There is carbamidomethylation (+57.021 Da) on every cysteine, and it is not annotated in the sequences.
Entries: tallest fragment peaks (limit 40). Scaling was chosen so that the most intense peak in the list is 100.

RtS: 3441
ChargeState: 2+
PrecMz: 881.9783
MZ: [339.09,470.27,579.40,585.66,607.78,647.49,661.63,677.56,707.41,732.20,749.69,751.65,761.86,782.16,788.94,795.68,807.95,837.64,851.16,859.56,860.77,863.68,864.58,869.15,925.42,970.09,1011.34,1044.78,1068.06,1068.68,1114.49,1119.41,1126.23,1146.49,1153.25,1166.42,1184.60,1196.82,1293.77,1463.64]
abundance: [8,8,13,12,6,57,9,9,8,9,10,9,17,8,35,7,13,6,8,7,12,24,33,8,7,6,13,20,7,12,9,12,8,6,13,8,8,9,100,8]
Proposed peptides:
1. SVIGLPGAGFDGIGLYAR	confident, 99%
Modifications: none; Calculated monoisotopic mass: 1761.9414 Da; Error: +0.4 ppm; Share of listed intensity explained: 56%; Bond coverage: 9 of 17; Observed mass: 1761.942 Da
Explained peaks:
579.40 → y5
749.69 → y7
864.58 → y8
1011.34 → y9
1068.68 → y10
1196.82 → y12
1293.77 → y13
647.49 → y13^2+
1463.64 → y15
788.94 → y16^2+
470.27 → b5
1184.60 → b13
339.09 → b4-H2O
677.56 → b8-H2O

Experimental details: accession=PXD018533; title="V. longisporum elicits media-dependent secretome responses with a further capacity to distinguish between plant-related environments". The sample was prepared from Verticillium longisporum. Conditions of this sample: strain: Vl43; material: culture supernatant (exoproteome); medium: simulated xylem medium; time: 4 days in test medium after 4 days pre-culture. Digestion was done with trypsin. The measurements used LTQ Orbitrap Velos as the mass spectrometer and CID for fragmentation. The fragment scans are low resolution (about ±0.5 m/z).